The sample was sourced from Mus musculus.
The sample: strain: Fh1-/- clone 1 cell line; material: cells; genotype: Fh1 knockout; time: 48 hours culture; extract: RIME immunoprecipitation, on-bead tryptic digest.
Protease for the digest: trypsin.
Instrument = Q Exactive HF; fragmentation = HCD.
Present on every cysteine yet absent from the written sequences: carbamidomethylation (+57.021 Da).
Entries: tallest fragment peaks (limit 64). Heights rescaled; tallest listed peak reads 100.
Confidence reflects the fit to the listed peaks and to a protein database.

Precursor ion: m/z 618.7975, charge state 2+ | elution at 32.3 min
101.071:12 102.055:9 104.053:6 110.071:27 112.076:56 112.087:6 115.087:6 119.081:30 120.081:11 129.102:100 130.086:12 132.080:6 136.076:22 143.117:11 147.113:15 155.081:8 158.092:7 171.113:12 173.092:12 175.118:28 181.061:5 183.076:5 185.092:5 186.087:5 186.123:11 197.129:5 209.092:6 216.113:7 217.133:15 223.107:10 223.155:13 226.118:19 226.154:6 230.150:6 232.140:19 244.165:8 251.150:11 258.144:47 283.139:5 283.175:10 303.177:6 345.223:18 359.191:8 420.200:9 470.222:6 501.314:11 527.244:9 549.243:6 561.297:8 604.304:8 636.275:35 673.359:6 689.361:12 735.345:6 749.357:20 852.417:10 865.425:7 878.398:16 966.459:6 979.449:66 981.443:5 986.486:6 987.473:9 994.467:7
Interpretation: TK(fo)TEISEMNR
Est. probability: 80%
Alternatives: (fo)-TKTEISEMNR (prob. 10%)
Positional isomers that this scan does not fully resolve.
Protein's organism: Mus musculus
Identified fragments (first sequence): 102.06 Imm-E, 104.05 Imm-M, 112.09 Imm-R-NH3, 158.09 y1-NH3, 175.12 y1, 230.15 a2, 258.14 b2, 359.19 b3, 420.20 y3, 470.22 b4-H2O, 549.24 y4, 636.28 y5, 749.36 y6, 878.40 y7, 979.45 y8